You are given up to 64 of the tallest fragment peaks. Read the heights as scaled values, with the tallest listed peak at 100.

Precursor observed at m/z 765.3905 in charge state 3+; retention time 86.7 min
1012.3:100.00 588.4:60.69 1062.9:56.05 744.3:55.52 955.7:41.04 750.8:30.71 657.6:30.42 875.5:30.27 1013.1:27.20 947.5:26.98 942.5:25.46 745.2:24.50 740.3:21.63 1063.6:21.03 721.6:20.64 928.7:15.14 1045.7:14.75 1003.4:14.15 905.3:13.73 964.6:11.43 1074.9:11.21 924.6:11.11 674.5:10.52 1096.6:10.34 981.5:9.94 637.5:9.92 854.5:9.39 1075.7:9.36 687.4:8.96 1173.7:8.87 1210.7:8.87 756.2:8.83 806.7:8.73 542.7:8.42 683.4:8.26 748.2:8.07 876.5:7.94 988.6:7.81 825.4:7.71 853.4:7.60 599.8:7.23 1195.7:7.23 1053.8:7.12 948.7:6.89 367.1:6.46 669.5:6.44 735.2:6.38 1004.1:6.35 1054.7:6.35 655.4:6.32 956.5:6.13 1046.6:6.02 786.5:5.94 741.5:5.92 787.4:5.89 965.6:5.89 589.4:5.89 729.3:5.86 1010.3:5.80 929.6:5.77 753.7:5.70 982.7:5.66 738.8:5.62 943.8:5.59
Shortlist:
1) [Carbamidomethyl]-ITLTSRAFHNDQLGPFYEK	85%
2) anything else	15%
Explained intensity: 49%
Observed mass: 2293.150 Da
Order not fixed by the main ion series: S5-R6, P15-F16
Interpreted peaks: 367.1 b3-H2O; 542.7 b9²⁺; 599.8 b10²⁺; 637.5 y16³⁺; 657.6 b11²⁺; 674.5 y11²⁺; 683.4 y5; 721.6 b12²⁺; 729.3 b6; 740.3 y6; 741.5 y6 M+1; 748.2 y12²⁺; 806.7 b14²⁺; 853.4 y7; 905.3 y15²⁺; 928.7 b16²⁺; 947.5 b8; 948.7 b8 M+1; 955.7 y16²⁺; 981.5 y8; 982.7 y8 M+1; 1010.3 b17²⁺; 1012.3 y17²⁺; 1062.9 y18²⁺; 1074.9 b18²⁺; 1096.6 y9; 1210.7 y10

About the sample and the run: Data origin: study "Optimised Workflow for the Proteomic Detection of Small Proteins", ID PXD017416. Material from Bacillus subtilis subsp. subtilis str. 168 was analysed. Experimental condition: strain: 168 trp+; material: cells; extract: Lys-C digest; method: LTQ Orbitrap Elite, CID. Note that fragmentation was by CID. Fragments were measured at unit resolution, so match them within 0.5 m/z.